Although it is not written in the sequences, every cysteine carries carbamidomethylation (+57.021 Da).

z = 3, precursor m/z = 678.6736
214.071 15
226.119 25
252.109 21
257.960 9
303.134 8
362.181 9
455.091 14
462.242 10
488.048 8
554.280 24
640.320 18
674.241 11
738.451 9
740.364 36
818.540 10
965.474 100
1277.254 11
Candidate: HNFQLTVTGAPQWHNQR (prob. 90%)
PTMs: none; Chemical formula: C90H132N30O25; Mass error: +0.5 ppm; Explained intensity: 72%; Bond coverage: 5 of 16; Residues whose order the peaks leave open: H1-N2, F3-L5, T6-A10, P11-Q12, H14-R17
Explained peaks: 226.12 = PQ internal | 252.11 = b2 | 362.18 = b6-H2O^2+ | 462.24 = b8-H2O^2+ | 554.28 = y4 | 640.32 = b5 | 740.36 = y5 | 965.47 = y7

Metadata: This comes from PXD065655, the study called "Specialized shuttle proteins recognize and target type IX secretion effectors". Sampled organism(s): Flavobacterium johnsoniae. The sample: strain: CJ1827 (streptomycin-resistant derivative of ATCC 17061); material: cell lysate; medium: Casitone Yeast Extract (CYE); extract: anti-GFP co-immunoprecipitation after DSSO cross-linking. The peptides result from digestion with trypsin. The experiment used Q Exactive Plus as its mass spectrometer. Fragments with a clear isotope pattern were recalculated as singly charged ions.